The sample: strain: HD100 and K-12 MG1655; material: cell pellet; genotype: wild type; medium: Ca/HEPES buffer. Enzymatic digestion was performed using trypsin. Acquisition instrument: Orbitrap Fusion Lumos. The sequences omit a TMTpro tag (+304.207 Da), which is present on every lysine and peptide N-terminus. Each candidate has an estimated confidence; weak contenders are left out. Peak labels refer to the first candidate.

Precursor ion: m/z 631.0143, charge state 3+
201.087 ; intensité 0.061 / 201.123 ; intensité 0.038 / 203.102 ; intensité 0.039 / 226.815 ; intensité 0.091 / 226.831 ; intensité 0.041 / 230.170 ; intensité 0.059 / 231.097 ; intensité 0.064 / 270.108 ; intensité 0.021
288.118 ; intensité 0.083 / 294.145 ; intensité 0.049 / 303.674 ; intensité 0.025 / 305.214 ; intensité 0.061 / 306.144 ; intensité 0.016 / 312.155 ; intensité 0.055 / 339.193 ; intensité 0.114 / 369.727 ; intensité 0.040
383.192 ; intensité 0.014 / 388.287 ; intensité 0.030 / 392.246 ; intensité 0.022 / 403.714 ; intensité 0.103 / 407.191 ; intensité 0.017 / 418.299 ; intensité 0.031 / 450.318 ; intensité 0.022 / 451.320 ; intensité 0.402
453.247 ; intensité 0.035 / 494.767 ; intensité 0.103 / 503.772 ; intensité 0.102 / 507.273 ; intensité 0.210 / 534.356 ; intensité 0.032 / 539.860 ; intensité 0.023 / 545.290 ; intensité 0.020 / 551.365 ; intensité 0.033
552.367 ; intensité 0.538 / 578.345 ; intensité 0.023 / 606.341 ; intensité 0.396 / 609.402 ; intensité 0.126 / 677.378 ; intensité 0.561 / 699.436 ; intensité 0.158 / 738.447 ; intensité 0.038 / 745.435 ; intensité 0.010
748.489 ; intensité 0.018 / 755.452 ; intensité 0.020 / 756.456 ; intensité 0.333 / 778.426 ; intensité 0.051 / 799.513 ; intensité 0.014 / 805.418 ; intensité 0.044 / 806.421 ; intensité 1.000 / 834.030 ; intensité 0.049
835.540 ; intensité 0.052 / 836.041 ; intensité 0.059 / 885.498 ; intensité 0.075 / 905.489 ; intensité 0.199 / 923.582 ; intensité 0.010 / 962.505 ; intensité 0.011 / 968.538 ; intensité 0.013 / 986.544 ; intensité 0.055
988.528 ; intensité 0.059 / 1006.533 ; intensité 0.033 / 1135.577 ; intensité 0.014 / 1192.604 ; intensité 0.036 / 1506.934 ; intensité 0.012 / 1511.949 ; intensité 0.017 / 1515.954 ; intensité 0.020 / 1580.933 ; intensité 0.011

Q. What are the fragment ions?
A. {"451.32": "y1", "552.37": "y2", "699.44": "y3", "756.46": "y4", "885.50": "y5", "986.54": "y6", "392.25": "b1", "507.27": "b2", "606.34": "b3", "677.38": "b4", "806.42": "b5", "905.49": "b6", "1006.53": "b7", "1135.58": "b8", "1192.60": "b9", "534.36": "y2-H2O", "738.45": "y4-H2O", "369.73": "y4-H2O++", "968.54": "y6-H2O", "988.53": "b7-H2O", "578.35": "a3", "778.43": "a5", "201.09": "internal-AE", "201.12": "internal-VT", "203.10": "internal-TE-CO", "231.10": "internal-TE", "270.11": "internal-TEG-H2O", "288.12": "internal-TEG", "306.14": "internal-GFT", "305.21": "cleaved tag"}

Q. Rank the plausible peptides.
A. SDVAEVTEGFTK
Chance of being right: 99%

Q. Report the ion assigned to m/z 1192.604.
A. m/z 1192.604 is due to b9, that is, the first 9 residues (SDVAEVTEG), charge 1+.